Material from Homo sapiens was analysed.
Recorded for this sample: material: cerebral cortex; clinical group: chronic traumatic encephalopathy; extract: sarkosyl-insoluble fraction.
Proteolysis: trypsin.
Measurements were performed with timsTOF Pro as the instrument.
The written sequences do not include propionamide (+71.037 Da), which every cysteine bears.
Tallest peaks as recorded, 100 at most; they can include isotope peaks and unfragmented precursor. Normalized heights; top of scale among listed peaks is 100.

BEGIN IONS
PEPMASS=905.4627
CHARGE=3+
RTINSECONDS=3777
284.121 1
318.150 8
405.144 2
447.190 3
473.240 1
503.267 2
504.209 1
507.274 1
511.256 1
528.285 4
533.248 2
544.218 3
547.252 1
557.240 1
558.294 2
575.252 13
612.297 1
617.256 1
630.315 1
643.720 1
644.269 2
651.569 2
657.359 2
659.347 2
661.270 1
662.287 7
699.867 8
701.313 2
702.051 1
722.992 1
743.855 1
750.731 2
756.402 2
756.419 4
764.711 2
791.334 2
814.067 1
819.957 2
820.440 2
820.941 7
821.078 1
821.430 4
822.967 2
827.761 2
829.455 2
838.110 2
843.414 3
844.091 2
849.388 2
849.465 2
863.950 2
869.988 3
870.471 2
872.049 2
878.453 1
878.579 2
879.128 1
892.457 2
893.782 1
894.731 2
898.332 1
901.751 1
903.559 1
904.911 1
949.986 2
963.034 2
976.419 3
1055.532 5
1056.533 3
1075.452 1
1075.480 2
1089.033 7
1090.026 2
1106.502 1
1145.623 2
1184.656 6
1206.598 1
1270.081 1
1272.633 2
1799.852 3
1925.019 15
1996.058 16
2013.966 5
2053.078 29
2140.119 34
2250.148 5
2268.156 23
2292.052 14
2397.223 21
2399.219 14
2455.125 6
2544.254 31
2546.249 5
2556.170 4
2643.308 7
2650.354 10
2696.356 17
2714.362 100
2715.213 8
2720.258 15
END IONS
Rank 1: AVM(+15.99)EQSGAWVQLSQKPEGINLQER, 99%
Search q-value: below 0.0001
From protein: RNA-binding protein Nova-2 (NOVA2, Q9UNW9)
Taxon: Homo sapiens
Neutral mass: 2713.366 Da
Order not fixed by the main ion series: S13-K15, P16-E17, G18-I19, N20-R24
Ion assignments:
ion	m/z
b3	318.150
int(M(+15.99)EQ)	405.144
b4	447.190
int(VM(+15.99)EQ)	504.209
y9++	528.285
a5	547.252
b5-H2O	557.240
b5	575.252
b6-H2O	644.269
y5	659.347
b6	662.287
y12++	699.867
y13++	756.419
y14++	820.440
y7	829.455
y15++	869.988
y16++	963.034
b9	976.419
y9	1055.532
y9 13C	1056.533
b10	1075.480
y22++	1272.633
y16	1925.019
y17	1996.058
y18	2053.078
y19	2140.119
y20-H2O	2250.148
y20	2268.156
y21	2397.223
y22	2544.254
y23	2643.308
p	2714.362